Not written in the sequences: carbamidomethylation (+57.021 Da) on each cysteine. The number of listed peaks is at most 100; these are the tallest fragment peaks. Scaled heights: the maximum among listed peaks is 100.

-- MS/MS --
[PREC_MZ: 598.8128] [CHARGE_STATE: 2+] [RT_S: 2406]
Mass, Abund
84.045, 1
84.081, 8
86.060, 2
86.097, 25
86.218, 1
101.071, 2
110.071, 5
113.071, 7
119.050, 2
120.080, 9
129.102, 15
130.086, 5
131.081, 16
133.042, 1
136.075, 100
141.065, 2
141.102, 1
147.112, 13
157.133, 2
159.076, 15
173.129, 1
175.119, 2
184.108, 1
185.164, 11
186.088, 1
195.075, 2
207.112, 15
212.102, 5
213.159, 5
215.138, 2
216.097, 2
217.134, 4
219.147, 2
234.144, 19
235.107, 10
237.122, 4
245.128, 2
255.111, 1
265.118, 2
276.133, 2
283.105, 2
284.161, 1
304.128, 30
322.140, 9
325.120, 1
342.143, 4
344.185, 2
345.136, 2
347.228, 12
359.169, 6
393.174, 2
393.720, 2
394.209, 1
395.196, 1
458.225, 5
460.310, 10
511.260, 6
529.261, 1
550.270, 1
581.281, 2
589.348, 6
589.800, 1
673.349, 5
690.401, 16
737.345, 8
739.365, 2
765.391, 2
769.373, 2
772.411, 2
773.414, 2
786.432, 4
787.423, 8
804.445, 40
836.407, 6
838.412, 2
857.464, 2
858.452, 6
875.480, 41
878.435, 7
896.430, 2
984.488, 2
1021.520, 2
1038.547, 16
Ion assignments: y1 +K at 147.11 | y2 +S at 234.14 | y3 +L at 347.23 | y4 +L at 460.31 | y5 +E at 589.35 | y6 +T at 690.40 | y7 +N at 804.45 | y8 +A at 875.48 | y9 +Y at 1038.55 | b2 +GT at 159.08 | b3 +Y at 322.14 | b4 +A at 393.17 | y1-H2O at 129.10 | y1-NH3 at 130.09 | y7-H2O at 786.43 | y7-NH3 at 787.42 | y7-H2O 2+ at 393.72 | y7-NH3 2+ at 394.21 | y8-H2O at 857.46 | y8-NH3 at 858.45 | y9-NH3 at 1021.52 | y9-NH3 2+ at 511.26 | b2-H2O at 141.07 | b3-H2O at 304.13 | a2 at 131.08 | precursor-H2O 2+ at 589.80 | AN internal at 186.09 | YA-CO internal at 207.11 | NT internal at 216.10 | YA internal at 235.11 | TY-CO internal at 237.12 | TY internal at 265.12 | NTEL internal at 458.23 | immonium E-H2O at 84.05 | immonium K-NH3 at 84.08 | immonium L/I at 86.10 | immonium Y at 136.08
Peptide call: GTYANTELLSK (confidence 99%)
Elemental formula: C52H85N13O19
Monoisotopic mass: 1195.6085 Da
Share of listed intensity explained: 78%
Bond coverage: 9 of 10
Neutral mass: 1195.611 Da

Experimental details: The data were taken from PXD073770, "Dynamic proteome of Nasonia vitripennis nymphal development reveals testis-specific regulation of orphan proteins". This sample is of Nasonia vitripennis origin. Proteins were proteolysed with trypsin. The instrument in this experiment was Q Exactive HF.